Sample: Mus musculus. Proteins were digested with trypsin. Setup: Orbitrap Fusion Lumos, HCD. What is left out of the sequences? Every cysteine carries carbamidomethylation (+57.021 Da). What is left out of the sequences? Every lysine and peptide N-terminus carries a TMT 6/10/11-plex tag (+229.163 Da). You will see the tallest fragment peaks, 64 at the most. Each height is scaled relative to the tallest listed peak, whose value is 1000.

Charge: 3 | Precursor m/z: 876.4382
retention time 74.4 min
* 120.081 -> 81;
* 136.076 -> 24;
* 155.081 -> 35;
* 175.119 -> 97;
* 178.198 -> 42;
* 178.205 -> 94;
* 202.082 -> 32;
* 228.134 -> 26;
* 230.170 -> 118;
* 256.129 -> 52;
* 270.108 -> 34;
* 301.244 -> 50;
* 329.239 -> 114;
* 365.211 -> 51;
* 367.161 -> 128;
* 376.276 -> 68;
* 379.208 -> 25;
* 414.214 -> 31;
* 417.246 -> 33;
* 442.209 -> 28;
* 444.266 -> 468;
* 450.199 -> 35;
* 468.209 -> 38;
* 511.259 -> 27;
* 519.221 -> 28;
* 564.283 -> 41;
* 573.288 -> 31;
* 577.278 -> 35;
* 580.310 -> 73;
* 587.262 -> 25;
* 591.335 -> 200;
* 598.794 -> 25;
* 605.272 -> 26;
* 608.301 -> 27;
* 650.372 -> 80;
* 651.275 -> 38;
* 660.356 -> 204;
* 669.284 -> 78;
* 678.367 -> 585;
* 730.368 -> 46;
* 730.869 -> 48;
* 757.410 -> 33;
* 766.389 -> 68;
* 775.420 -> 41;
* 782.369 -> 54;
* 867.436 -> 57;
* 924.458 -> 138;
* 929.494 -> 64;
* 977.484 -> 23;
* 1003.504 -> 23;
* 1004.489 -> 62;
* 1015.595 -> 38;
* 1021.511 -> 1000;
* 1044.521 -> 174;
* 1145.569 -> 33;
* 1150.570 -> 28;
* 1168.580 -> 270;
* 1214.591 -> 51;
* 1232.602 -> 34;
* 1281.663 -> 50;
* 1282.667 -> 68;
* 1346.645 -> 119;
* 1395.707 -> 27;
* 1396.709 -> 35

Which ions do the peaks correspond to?
y1: 175.119
y3: 417.246
y4: 580.310
y5: 766.389
y6: 867.436
y7: 924.458
y8: 1021.511
y8++: 511.259
y9: 1168.580
y10: 1281.663
y11: 1395.707
b1: 329.239
b2: 444.266
b3: 591.335
b4: 678.367
b5: 775.420
b7: 929.494
b8: 1044.521
b9: 1145.569
b10: 1232.602
b11: 1346.645
y8-H2O: 1003.504
y8-NH3: 1004.489
y9-H2O: 1150.570
b4-H2O: 660.356
b5-H2O: 757.410
b10-H2O: 1214.591
a1: 301.244
a4: 650.372
internal PG: 155.081
internal SN: 202.082
internal NL: 228.134
internal PGT: 256.129
internal PGD: 270.108
internal PPGD: 367.161
internal PGTW: 442.209
internal PPGDT: 468.209
internal TWYL: 564.283
internal PGTWY: 605.272
imm. F: 120.081
imm. Y: 136.076
cleaved tag: 230.170
y10 13C: 1282.667
y11 13C: 1396.709

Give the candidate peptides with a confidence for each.
VN(+0.98)FSPPGDTSNLFPGTWYLER - 99%

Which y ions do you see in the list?
y1, y3, y4, y5, y6, y7, y8, y9, y10 and y11.

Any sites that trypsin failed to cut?
None.

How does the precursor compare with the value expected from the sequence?
Expected m/z 876.4375; deviation +0.8 ppm.

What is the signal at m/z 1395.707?
The signal at m/z 1395.707 is annotated y11: the last 11 residues (NLFPGTWYLER), charge 1+.